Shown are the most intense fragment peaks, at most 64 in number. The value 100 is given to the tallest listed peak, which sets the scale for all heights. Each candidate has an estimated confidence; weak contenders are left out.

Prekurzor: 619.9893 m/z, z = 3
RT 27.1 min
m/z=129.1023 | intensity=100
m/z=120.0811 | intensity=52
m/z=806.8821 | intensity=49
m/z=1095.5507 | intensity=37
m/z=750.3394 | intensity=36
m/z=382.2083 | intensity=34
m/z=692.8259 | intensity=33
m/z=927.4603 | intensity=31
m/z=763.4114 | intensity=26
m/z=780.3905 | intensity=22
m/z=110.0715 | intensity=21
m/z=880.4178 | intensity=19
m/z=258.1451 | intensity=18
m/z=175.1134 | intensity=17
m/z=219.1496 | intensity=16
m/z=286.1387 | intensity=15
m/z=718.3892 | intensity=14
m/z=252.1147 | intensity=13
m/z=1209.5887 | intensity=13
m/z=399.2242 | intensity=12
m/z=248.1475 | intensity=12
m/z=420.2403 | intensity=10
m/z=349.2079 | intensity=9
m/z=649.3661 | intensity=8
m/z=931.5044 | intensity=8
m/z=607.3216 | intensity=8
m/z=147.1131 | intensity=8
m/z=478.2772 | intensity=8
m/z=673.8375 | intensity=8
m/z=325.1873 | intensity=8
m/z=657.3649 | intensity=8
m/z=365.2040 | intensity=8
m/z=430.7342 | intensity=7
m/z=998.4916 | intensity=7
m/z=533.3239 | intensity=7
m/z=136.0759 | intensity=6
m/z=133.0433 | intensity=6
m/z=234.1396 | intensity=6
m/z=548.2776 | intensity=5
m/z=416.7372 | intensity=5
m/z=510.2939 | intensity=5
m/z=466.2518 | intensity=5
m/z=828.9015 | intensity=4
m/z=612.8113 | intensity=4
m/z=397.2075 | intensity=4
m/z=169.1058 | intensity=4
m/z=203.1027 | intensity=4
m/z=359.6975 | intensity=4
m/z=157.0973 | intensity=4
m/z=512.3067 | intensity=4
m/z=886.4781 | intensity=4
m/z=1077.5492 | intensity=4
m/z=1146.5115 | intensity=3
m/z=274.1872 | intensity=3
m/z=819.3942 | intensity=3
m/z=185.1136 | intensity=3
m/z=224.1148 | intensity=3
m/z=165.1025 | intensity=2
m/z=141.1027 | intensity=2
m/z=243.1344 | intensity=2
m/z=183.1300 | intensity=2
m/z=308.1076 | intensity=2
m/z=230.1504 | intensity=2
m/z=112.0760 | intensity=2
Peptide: [+57.0215]-VELLHNPAFC[+57.0215]SLATTK
Confidence: likely, 80%
Alternative assignments: VE[+57.0215]LLHNPAFC[+57.0215]SLATTK [unlikely, 5%]
The doubt is over which residue is modified.
Taxon: Homo sapiens
Matched peaks (first sequence):
ion	m/z
y1	147.1131
y3	349.2079
y4	420.2403
y5	533.3239
y7	780.3905
y8	927.4603
y9	998.4916
y10	1095.5507
y10^2+	548.2776
y11	1209.5887
y12^2+	673.8375
b1	157.0973
b2	286.1387
b3	399.2242
b4	512.3067
b5	649.3661
b5^2+	325.1873
b6	763.4114
b6^2+	382.2083
b7^2+	430.7342
b8	931.5044
b8^2+	466.2518
y2-H2O	230.1504
y10-H2O	1077.5492
a1	129.1023
a2	258.1451
int TT	203.1027
int EL	243.1344
int FC[+57.0215]	308.1076
int LLHN	478.2772
imm(H)	110.0715
imm(F)	120.0811
imm(C(cam))	133.0433

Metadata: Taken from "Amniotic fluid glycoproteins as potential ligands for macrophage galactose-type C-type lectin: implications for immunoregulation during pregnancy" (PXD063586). Taxon: Homo sapiens. Experimental condition: material: amniotic fluid. The enzyme used for digestion was trypsin. The spectra were recorded on Orbitrap Exploris 480.